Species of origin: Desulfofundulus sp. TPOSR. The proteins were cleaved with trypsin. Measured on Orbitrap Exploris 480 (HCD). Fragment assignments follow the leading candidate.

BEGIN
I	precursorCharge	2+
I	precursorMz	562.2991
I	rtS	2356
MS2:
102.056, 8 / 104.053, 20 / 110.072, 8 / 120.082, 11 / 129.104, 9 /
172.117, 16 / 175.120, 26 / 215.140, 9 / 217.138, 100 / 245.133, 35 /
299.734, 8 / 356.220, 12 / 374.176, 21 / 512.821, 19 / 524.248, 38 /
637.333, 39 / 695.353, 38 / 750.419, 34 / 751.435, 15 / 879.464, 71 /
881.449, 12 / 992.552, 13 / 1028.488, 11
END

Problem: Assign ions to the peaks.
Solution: 102.056 imm. E; 104.053 imm. M; 120.082 imm. F; 175.120 y(1); 217.138 a(2); 245.133 b(2); 356.220 internal LEL; 374.176 b(3); 524.248 y(4); 637.333 y(5); 750.419 y(6); 879.464 y(7); 992.552 y(8)

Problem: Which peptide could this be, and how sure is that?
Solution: MLELLSFDR (99%)

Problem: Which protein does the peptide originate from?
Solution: Putrescine aminotransferase (SAMN02745219_02967, A0A1M6KTR8, Desulfofundulus thermosubterraneus), residues 44 to 52.